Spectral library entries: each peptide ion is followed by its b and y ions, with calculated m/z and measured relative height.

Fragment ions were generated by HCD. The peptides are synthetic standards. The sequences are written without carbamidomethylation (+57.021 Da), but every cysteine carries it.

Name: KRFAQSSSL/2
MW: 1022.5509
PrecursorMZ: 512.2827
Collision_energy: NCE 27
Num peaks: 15
132.102 260 y1
219.134 979 y2
285.203 60 b2
306.166 150 y3
359.703 170 b6^2
393.198 100 y4
403.219 450 b7^2
446.735 999 b8^2
521.257 80 y5
631.367 589 b5
718.399 360 b6
739.362 50 y7
805.432 679 b7
892.464 240 b8
895.463 100 y8

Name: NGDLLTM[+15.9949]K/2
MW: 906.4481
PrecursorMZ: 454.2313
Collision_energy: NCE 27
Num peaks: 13
147.113 160 y1
172.072 519 b2
254.644 10 y4^2
287.099 460 b3
294.148 240 y2
311.186 70 y5^2
395.196 999 y3
400.183 110 b4
508.280 759 y4
513.267 20 b5
621.364 599 y5
736.391 300 y6
793.412 340 y7

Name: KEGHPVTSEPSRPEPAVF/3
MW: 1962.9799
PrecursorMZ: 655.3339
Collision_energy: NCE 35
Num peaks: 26
166.086 969 y1
258.145 30 b2
265.155 170 y2
315.166 30 b3
324.677 70 b6^2
375.201 40 b7^2
418.717 20 b8^2
433.245 20 y4
452.225 999 b4
483.238 50 b9^2
549.278 30 b5
648.346 110 b6
653.331 30 b12^2
701.857 10 b13^2
708.362 20 y13^2
749.394 40 b7
766.379 400 b14^2
814.905 70 b15^2
836.426 619 b8
850.424 929 b16^2
899.958 180 b17^2
902.473 20 y8
965.469 100 b9
999.526 180 y9
1215.600 10 y11
1316.648 20 y12

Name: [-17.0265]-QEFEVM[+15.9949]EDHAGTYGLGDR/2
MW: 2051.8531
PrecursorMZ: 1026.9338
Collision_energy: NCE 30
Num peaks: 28
175.119 420 y1
290.146 40 y2
347.167 300 y3
388.150 480 b3
460.251 100 y4
517.193 679 b4
517.273 440 y5
523.754 210 y10^2
581.268 80 y11^2
616.261 340 b5
645.789 70 y12^2
680.336 340 y6
719.307 410 y13^2
763.297 80 b6
768.841 370 y14^2
781.384 210 y7
833.362 140 y15^2
838.405 999 y8
906.896 150 y16^2
909.442 889 y9
1046.501 699 y10
1144.425 220 b9
1161.528 430 y11
1215.462 160 b10
1290.571 370 y12
1437.606 180 y13
1593.616 30 b14
1706.700 50 b15

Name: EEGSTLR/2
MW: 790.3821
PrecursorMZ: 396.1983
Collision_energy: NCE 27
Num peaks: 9
175.119 210 y1
238.645 20 y4^2
259.092 20 b2
267.156 20 y5^2
288.203 220 y2
389.251 390 y3
476.283 170 y4
533.304 999 y5
662.347 50 y6

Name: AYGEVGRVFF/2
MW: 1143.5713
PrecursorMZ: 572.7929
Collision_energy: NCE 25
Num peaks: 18
166.086 310 y1
235.108 300 b2
292.129 100 b3
313.155 170 y2
367.185 20 b7^2
416.719 30 b8^2
421.172 100 b4
427.232 20 y7^2
455.743 40 y8^2
520.240 40 b5
537.274 70 y9^2
625.346 410 y5
724.414 390 y6
733.363 30 b7
832.431 190 b8
853.457 100 y7
910.478 999 y8
979.500 150 b9

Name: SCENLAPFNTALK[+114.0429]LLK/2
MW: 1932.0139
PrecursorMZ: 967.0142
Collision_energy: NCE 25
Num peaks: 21
248.070 50 b2
260.197 20 y2
373.281 30 y3
377.113 30 b3
491.155 80 b4
604.240 180 b5
615.419 20 y4
629.880 30 y10^2
665.398 30 y11^2
675.277 240 b6
778.962 20 y13^2
799.540 20 y6
843.483 30 y14^2
900.588 30 y7
1014.631 40 y8
1161.699 20 y9
1258.752 999 y10
1329.789 300 y11
1442.873 40 y12
1556.916 10 y13
1560.748 10 b13

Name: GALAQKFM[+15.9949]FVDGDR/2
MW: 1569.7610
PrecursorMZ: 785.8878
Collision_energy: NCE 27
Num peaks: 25
129.066 23 b2
175.119 372 y1
242.150 627 b3
313.187 604 b4
347.167 837 y3
441.246 232 b5
462.194 279 y4
561.263 186 y5
565.769 186 y9^2
569.341 70 b6
629.798 209 y10^2
665.316 488 y11^2
708.331 279 y6
716.409 209 b7
721.858 441 y12^2
855.367 372 y7
863.444 116 b8
1002.435 999 y8
1010.513 46 b9
1109.581 70 b10
1130.530 511 y9
1224.608 325 b11
1258.589 372 y10
1329.626 116 y11
1396.657 46 b13

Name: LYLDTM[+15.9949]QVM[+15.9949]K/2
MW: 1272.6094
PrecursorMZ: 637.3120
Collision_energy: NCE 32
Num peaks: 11
147.113 150 y1
277.155 999 b2
294.148 300 y2
393.217 140 y3
499.238 130 y8^2
521.275 90 y4
668.311 150 y5
769.358 420 y6
884.385 779 y7
997.469 919 y8
1160.533 90 y9

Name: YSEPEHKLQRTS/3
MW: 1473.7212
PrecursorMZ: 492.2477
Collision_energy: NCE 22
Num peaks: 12
251.103 190 b2
366.722 40 y6^2
380.145 50 b3
435.251 90 y7^2
436.201 10 b7^2
491.257 30 y4
499.773 20 y8^2
548.299 959 y9^2
606.241 10 b5
612.820 579 y10^2
656.336 999 y11^2
732.436 10 y6

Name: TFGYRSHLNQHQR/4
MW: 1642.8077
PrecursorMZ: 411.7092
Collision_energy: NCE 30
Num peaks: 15
175.119 260 y1
220.622 70 y3^2
249.123 90 b2
303.178 260 y2
341.673 70 y5^2
398.215 160 y6^2
440.236 579 y3
465.904 999 y11^3
510.260 50 y8^2
514.927 549 y12^3
538.767 50 b9^2
568.295 330 y4
682.338 509 y5
698.353 170 y11^2
795.422 130 y6

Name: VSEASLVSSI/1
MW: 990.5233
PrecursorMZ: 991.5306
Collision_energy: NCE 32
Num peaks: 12
132.102 33 y1
187.108 442 b2
219.134 164 y2
306.166 197 y3
316.150 410 b3
387.187 524 b4
405.234 65 y4
474.219 442 b5
518.318 33 y5
587.304 999 b6
686.372 180 b7
773.404 33 b8